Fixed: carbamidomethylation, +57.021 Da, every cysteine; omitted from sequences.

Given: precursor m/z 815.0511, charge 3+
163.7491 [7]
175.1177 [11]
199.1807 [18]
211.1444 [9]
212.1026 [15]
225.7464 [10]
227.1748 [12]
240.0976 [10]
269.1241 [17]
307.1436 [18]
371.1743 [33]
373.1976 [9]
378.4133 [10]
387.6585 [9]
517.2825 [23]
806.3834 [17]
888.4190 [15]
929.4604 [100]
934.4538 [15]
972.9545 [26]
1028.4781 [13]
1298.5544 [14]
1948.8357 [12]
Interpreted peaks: 175.1177 (y1); 929.4604 (y11); 972.9545 (y21(2+)); 371.1743 (b3); 806.3834 (b15(2+)); 1028.4781 (y22-NH3(2+)); 211.1444 (internal PL); 212.1026 (internal PGG); 269.1241 (internal PGGG)
Interpretation: CPLQGLYLCGSGAHPGGGVMGAAGR
Chance of being right: 60%
Measured neutral mass: 2442.131 Da

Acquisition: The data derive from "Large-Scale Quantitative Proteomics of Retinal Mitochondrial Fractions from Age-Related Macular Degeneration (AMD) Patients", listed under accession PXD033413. The biological material was derived from Homo sapiens. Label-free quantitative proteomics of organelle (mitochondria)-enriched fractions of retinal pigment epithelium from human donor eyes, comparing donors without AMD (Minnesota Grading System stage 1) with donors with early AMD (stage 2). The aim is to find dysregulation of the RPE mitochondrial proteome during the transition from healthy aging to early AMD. Sample conditions: material: retinal pigment epithelium, organelle-enriched fraction; clinical group: no AMD (Minnesota Grading System stage 1). Protease used: trypsin. Analysis was carried out on Orbitrap Fusion Lumos.